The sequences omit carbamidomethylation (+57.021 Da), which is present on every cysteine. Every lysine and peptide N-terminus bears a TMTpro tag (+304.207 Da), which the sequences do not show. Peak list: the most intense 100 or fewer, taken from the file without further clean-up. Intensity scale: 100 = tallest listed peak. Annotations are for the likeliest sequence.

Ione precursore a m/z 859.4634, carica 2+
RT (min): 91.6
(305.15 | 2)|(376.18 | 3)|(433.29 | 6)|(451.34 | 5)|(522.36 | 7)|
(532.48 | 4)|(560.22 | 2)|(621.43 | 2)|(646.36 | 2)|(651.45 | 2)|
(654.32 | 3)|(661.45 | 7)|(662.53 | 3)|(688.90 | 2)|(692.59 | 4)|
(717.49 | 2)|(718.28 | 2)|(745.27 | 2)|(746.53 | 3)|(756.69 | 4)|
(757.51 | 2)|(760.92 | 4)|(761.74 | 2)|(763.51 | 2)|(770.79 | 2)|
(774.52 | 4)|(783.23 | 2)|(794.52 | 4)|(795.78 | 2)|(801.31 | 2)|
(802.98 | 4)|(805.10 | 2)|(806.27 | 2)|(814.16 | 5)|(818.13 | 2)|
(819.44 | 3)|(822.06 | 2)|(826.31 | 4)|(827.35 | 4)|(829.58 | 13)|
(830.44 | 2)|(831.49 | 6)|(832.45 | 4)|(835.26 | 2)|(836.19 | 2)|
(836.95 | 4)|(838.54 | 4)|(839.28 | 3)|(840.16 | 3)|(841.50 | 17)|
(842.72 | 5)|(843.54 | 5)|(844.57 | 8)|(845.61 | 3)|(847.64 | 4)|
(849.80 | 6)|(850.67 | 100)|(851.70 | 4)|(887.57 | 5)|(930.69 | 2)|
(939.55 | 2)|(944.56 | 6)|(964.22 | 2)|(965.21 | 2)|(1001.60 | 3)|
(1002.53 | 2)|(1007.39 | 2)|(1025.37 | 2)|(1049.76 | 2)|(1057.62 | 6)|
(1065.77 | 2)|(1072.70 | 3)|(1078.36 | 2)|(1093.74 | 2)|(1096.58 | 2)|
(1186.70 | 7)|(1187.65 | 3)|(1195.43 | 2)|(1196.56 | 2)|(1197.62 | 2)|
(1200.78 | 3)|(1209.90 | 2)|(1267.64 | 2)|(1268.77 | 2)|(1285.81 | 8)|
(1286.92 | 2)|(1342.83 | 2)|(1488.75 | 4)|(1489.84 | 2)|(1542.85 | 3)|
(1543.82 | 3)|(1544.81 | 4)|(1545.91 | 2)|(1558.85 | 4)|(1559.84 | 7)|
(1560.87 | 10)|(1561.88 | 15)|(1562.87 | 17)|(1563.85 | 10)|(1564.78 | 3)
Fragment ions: 850.67: prec-H2O^2+ | 1285.81: y11 | 1186.70: y10 | 661.45: b3 | 944.56: y8 | 1057.62: y9 | 831.49: y7 | 433.29: b1 | 887.57: b5 | 774.52: b4 | 832.45: y7 iso1 | 1544.81: b11 iso1 | 532.48: b2 | 746.53: a4 | 662.53: b3 iso1 | 1543.82: b11 | 1001.60: b6 | 1072.70: b7 | 1200.78: b8 | 1187.65: y10 iso1 | 1286.92: y11 iso1 | 1002.53: b6 iso1 | 1268.77: y11-NH3 | 646.36: y5
Sequence: QVEILNAQQQSR, probability 90%
Modifications: only the fixed ones | Share of listed intensity explained: 41% | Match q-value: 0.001 | Residues the ladder does not order: Q9-S11

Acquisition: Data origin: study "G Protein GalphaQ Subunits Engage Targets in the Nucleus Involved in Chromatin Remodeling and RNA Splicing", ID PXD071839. organism=Homo sapiens. Sample conditions: strain: HEK293A; material: cells; extract: streptavidin pulldown of biotinylated proteins; multiplexed conditions: Galphaq(Q209L)-TurboID, Galphaq(wild type)-TurboID, TurboID-CaaX control. Cleavage enzyme: trypsin. Instrument and fragmentation method: Orbitrap Fusion, CID. Fragments were measured at unit resolution, so match them within 0.5 m/z.